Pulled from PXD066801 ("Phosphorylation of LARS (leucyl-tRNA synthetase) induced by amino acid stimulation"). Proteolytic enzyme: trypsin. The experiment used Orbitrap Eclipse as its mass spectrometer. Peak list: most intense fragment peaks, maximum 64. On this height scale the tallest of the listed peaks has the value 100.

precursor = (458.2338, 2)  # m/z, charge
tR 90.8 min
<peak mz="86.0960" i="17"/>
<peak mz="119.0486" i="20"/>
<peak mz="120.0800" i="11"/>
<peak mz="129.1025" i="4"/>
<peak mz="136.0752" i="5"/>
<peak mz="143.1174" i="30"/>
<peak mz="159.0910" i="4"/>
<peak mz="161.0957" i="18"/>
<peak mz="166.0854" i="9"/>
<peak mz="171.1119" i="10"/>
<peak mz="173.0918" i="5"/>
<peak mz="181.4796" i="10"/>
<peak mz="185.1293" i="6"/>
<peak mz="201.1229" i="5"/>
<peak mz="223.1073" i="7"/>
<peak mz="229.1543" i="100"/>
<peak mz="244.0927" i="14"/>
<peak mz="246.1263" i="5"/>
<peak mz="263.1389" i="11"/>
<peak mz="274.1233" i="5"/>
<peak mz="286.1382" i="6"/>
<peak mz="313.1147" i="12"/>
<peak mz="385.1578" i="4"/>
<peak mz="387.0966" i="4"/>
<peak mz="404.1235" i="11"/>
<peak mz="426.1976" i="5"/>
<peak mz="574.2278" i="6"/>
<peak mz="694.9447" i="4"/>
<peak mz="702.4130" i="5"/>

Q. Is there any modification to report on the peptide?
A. Yes, namely carbamidomethylation on C5.

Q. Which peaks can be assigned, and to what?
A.
| m/z | ion |
|---|---|
| 229.1543 | y2 +PL |
| 171.1119 | b2 +GI |
| 286.1382 | b3 +D |
| 574.2278 | b5 +QC(cam) |
| 143.1174 | a2 |
| 244.0927 | internal DQ |
| 246.1263 | internal C(cam)I-28 |
| 274.1233 | internal C(cam)I |
| 404.1235 | internal DQC(cam) |
| 86.0960 | imm L/I |

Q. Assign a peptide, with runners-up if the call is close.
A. GIDQC(cam)IPL
ID confidence: 95%

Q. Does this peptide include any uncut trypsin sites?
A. None were missed.